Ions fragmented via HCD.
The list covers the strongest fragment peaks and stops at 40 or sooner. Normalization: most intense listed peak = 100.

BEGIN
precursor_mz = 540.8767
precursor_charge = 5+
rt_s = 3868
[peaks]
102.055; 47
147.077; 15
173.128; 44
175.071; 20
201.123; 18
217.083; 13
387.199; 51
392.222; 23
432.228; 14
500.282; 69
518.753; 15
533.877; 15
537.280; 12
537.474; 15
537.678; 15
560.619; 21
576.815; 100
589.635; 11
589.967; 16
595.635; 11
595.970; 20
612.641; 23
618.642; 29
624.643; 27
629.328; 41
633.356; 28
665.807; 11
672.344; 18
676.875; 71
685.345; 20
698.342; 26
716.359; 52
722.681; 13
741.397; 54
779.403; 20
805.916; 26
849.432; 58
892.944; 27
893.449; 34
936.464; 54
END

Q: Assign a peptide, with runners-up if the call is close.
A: {"RETIESLSSSEESITEYKQKVEK": "very high, 99%"}

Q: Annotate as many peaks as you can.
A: 576.815 is y9++, 633.356 is y10++ +I, 676.875 is y11++ +S, 741.397 is y12++ +E, 805.916 is y13++ +E, 849.432 is y14++ +S, 892.944 is y15++ +S, 595.635 is y15+++, 936.464 is y16++ +S, 624.643 is y16+++, 387.199 is b3+ +RET, 500.282 is b4+ +I, 629.328 is b5+ +E, 716.359 is b6+ +S, 698.342 is b6-H2O+, 665.807 is b12-H2O++, 537.280 is prec-H2O^5, 537.474 is prec-NH3^5, 147.077 is int. SS-CO, 173.128 is int. SL-CO, 175.071 is int. SS, 201.123 is int. SL, 217.083 is int. ES, 102.055 is immonium E, 537.678 is prec-NH3^5 isotope, 595.970 is y15+++ isotope, 893.449 is y15++ isotope

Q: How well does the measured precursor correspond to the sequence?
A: Theoretical m/z 540.8773; mass error -1.1 ppm.

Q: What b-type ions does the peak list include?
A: b3, b4, b5 and b6.